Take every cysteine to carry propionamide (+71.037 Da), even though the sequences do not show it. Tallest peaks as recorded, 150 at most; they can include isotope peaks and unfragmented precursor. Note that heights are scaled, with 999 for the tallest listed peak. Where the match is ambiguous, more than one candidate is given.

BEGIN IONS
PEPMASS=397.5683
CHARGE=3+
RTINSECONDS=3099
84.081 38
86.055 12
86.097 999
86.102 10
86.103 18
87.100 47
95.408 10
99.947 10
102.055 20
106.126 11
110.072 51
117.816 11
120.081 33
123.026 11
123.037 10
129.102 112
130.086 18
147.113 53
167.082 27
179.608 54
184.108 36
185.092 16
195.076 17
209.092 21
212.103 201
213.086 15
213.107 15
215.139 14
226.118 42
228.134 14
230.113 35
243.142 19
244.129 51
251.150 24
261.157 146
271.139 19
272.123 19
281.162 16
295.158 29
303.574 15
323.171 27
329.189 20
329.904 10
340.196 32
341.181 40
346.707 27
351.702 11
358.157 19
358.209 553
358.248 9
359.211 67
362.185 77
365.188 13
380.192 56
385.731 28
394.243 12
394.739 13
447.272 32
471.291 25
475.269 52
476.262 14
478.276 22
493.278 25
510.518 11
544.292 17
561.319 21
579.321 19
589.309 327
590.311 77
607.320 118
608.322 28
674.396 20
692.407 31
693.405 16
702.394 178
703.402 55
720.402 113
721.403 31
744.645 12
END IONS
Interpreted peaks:
ion	m/z
y(1)	147.11
y(2)	261.16
y(3)	358.21
y(3)++	179.61
y(4)	471.29
b(3)	380.19
b(4)	493.28
b(5)	607.32
b(6)	720.40
y(1)-H2O	129.10
y(1)-NH3	130.09
y(2)-NH3	244.13
y(3)-H2O	340.20
y(3)-NH3	341.18
b(3)-H2O	362.19
b(4)-H2O	475.27
b(5)-H2O	589.31
b(5)-H2O++	295.16
b(6)-H2O	702.39
b(6)-H2O++	351.70
a(1)	102.06
a(2)	215.14
a(5)	579.32
a(6)	692.41
PN-CO internal	184.11
PN internal	212.10
IN internal	228.13
LH internal	251.15
LHIN internal	478.28
K-NH3 immonium	84.08
L/I immonium	86.10
H immonium	110.07
L/I immonium iso1	87.10
PN internal iso1	213.11
y(3) iso1	359.21
b(5)-H2O iso1	590.31
b(5) iso1	608.32
a(6) iso1	693.41
b(6)-H2O iso1	703.40
b(6) iso1	721.40
Likeliest peptide: ELHINLIPNK
How sure: 0.99
Other possibilities: none
Modifications: none
Formula: C54H91N15O15
Calculated monoisotopic mass: 1189.6819 Da
Share of listed intensity explained: 85%
Bond coverage: 7 of 9
Precursor neutral mass: 1189.683 Da
Stretches of unproven order: E1-H3

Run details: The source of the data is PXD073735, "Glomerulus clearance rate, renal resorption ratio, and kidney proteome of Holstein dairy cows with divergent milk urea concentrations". Species of origin: Bos taurus. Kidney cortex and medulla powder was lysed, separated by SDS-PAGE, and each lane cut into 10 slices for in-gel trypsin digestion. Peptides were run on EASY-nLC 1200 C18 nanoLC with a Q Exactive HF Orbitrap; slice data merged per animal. Sample conditions: strain: German Holstein; material: kidney cortex and medulla; medium: total mixed ration, 15% crude protein. Protease used: trypsin. The measurements were made on Q Exactive HF.